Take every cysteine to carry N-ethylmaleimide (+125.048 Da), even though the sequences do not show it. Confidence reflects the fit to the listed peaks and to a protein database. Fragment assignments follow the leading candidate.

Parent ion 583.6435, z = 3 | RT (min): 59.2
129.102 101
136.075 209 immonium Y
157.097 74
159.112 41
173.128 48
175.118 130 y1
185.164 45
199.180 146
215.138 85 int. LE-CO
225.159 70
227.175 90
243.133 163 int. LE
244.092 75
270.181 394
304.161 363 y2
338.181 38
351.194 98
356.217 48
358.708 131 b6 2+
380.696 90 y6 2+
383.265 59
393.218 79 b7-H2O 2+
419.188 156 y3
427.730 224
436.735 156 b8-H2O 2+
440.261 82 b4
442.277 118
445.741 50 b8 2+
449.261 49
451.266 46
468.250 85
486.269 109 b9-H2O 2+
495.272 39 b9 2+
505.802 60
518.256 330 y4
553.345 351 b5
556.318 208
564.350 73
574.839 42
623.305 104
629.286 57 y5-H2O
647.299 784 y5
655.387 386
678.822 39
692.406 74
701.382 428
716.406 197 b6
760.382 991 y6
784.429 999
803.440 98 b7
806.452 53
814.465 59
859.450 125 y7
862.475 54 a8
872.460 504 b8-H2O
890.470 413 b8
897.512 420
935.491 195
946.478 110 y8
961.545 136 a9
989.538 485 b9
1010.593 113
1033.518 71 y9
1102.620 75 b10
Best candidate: RPSVLYSSVLEVDER, probability 99%
Modifications: none; Calculated mass: 1747.9105 Da; Mass error: -1.0 ppm; Intensity explained: 56%; Cleavages seen: 11 of 14; Measured neutral mass: 1747.909 Da
Likely interfering peptide: GVLIEVNPAVR (2+), giving b2 157.097, b3 270.181, b4 383.265, y4 442.277, y5 556.318, y6 655.387, y7 784.429, y8 897.512, y9 1010.593

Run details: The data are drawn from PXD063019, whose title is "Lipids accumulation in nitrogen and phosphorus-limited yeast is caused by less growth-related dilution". Organisms in this study: Yarrowia lipolytica and Rhodotorula toruloides. The study tests whether lipid accumulation in nitrogen- or phosphorus-limited oleaginous yeasts comes from higher lipid biosynthetic flux or from less dilution by growth, using 13C-glucose tracing and quantitative proteomics in Rhodotorula toruloides and Yarrowia lipolytica. These runs are label-free, absolute-quantification proteomics of R. toruloides lysate spiked with the UPS2 standard and fractionated by reverse-phase HPLC. Protease used: trypsin. Fragmented by HCD.